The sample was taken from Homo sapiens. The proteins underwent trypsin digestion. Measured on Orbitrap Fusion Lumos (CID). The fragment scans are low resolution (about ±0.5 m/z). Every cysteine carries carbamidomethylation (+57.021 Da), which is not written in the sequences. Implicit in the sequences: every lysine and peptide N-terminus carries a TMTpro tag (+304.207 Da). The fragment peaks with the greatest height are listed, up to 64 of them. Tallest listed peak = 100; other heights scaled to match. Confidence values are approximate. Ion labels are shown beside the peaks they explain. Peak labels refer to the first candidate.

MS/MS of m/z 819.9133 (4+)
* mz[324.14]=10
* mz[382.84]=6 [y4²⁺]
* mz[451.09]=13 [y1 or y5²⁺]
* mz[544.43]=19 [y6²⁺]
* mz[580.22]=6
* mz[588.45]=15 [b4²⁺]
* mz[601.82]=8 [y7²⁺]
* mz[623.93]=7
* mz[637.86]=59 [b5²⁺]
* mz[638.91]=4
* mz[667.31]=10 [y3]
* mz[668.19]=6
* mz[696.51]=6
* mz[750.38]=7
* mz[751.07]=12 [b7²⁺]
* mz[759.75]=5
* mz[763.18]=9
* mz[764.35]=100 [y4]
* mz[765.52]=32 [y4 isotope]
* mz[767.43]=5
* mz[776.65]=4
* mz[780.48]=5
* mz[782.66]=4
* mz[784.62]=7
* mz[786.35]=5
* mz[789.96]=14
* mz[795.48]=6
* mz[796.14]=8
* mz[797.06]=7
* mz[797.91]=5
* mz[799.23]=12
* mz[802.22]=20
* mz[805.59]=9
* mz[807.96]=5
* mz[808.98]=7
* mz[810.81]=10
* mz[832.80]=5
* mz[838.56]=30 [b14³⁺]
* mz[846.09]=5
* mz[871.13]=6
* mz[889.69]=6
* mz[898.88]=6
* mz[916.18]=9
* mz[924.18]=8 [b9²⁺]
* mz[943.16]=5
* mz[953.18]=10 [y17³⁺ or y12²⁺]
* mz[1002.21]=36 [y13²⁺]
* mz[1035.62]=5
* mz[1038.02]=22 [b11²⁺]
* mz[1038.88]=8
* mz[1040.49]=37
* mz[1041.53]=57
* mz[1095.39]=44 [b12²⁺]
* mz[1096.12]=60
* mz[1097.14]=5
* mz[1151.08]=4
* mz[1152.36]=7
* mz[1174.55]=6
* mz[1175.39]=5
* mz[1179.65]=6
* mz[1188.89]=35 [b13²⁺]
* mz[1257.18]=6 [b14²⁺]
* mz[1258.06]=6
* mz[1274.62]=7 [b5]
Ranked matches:
#1 DCYKVPEWCLDDWHPSEK (prob. 99%)
Theoretical neutral mass: 3275.6201 Da | Error: +1.2 ppm | Intensity explained: 51% | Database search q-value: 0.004 | Species: Homo sapiens | Neutral mass: 3275.624 Da